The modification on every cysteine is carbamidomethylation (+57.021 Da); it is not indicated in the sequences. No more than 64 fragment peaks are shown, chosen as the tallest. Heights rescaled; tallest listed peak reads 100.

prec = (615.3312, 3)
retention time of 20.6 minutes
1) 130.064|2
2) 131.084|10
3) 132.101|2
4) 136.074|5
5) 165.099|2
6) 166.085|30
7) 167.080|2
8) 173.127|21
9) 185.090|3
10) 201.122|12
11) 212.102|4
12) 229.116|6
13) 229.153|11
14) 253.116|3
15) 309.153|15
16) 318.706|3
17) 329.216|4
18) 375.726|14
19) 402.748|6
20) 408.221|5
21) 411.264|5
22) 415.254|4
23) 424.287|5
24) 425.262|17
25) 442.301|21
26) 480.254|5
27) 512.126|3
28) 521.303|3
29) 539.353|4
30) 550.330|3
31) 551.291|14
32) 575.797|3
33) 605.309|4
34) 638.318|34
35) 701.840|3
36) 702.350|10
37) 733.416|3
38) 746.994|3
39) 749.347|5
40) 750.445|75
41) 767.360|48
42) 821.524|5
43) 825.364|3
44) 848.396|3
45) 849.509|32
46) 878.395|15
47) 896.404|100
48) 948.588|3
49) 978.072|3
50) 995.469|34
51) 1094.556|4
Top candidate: SLKLPPNVVEESARASF
Confidence in the match: high, 99%
Other contenders: none found
Mods: none | Calculated mass: 1842.9840 Da | Matched intensity: 86% | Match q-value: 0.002 | Order not fixed by the main ion series: S1-L2, R14-A15
Matched peaks: 166.085 y1; 173.127 a2; 201.122 b2; 212.102 int(PN); 229.116 int(VE); 253.116 y2; 309.153 int(PPN); 318.706 b6²⁺; 329.216 b3; 375.726 b7²⁺; 408.221 int(PPNV); 424.287 b4-H2O; 425.262 b8²⁺; 442.301 b4; 480.254 y4; 539.353 b5; 551.291 y5; 638.318 y6; 701.840 y13²⁺; 733.416 b7-NH3; 749.347 y7-H2O; 750.445 b7; 767.360 y7; 821.524 a8; 849.509 b8; 878.395 y8-H2O; 896.404 y8; 948.588 b9; 995.469 y9; 1094.556 y10

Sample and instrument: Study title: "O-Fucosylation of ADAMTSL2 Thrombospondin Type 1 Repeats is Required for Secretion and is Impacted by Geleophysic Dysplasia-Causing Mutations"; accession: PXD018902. The specimen is from Mus musculus. The study maps glycan modifications on the thrombospondin type 1 repeats of ADAMTSL2, including O-fucosylation, glucose-fucose elongation, C-mannosylation and N-glycosylation. Recombinant mouse ADAMTSL2 (wild type or the geleophysic dysplasia mutant S641L) was expressed in HEK293T cells, purified and digested with trypsin or chymotrypsin for glycopeptide mass spectrometry. Recorded for this sample: strain: HEK293T (expression host); material: purified recombinant ADAMTSL2-Myc-6xHis protein. The proteins had been digested by chymotrypsin. Spectra were acquired by HCD fragmentation; the instrument was Q Exactive.